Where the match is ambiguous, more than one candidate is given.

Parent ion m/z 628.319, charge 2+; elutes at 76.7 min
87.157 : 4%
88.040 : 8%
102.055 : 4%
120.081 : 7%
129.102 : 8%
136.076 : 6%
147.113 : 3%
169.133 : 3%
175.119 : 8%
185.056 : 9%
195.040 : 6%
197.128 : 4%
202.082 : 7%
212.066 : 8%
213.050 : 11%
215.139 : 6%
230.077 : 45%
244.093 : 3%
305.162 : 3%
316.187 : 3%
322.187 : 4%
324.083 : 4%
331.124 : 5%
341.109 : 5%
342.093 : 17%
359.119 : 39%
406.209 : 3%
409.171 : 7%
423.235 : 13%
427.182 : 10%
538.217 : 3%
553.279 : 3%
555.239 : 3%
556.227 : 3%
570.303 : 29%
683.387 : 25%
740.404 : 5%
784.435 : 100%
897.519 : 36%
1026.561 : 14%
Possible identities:
1. DNEITLFTFR, 99%
PTMs: none
Calculated monoisotopic mass: 1254.6245 Da
Matched intensity: 86%
Backbone bonds with an ion: 8 of 9
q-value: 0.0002
Source protein: Outer membrane protein beta-barrel domain-containing protein (PBR_0800, D8E0H5)
Species: Segatella baroniae
Residues the ladder does not order: D1-N2
What each peak is:
ion	m/z
a1	88.040
imm. E	102.055
imm. F	120.081
y1	175.119
internal IT-H2O	197.128
a2	202.082
b2-H2O	212.066
b2-NH3	213.050
internal IT	215.139
b2	230.077
internal NE	244.093
y2-NH3	305.162
y2	322.187
a3	331.124
b3-H2O	341.109
b3-NH3	342.093
b3	359.119
y3-NH3	406.209
y3	423.235
y4-NH3	553.279
b5-H2O	555.239
b5-NH3	556.227
y4	570.303
y5	683.387
y6	784.435
y7	897.519
y8	1026.561

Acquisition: The biological source of the sample is Segatella baroniae B14. Prevotella bryantii B14 was grown anaerobically with or without monensin (ethanol vehicle control) and sampled over 72 h for label-free proteomics. The design compares monensin-treated and control cultures across time points, with triplicate cultures. The sample: strain: B14; material: cells; medium: M2-B. Cleavage enzyme: trypsin. These are HCD spectra acquired on Q Exactive HF.